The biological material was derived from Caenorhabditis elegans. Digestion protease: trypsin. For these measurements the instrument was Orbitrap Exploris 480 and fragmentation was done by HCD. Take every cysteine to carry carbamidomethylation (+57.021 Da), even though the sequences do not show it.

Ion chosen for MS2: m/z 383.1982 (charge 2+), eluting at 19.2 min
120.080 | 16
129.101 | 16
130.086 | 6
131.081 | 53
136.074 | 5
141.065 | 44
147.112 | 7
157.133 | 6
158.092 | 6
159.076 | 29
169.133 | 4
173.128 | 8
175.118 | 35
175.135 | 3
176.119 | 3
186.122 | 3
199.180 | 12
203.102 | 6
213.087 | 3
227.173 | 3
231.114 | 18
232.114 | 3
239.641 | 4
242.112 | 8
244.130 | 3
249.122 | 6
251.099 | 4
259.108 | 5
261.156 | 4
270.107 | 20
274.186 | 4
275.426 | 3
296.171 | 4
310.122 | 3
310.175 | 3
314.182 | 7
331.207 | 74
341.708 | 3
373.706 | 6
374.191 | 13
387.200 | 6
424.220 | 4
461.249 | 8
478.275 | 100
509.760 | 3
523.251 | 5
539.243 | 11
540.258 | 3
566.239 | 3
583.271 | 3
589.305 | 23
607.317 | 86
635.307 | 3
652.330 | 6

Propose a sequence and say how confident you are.
GTEFGVR (prob. 0.99)

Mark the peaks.
175.118  y1 +R
274.186  y2 +V
331.207  y3 +G
478.275  y4 +F
239.641  y4^2
607.317  y5 +E
159.076  b2 +GT
158.092  y1-NH3
314.182  y3-NH3
461.249  y4-NH3
589.305  y5-H2O
141.065  b2-H2O
270.107  b3-H2O
131.081  a2
374.191  parent-H2O^2
120.080  imm. F
176.119  y1 isotope

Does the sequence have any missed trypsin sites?
Count: 0.

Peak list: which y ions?
y1, y2, y3, y4 and y5.

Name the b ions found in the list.
b2.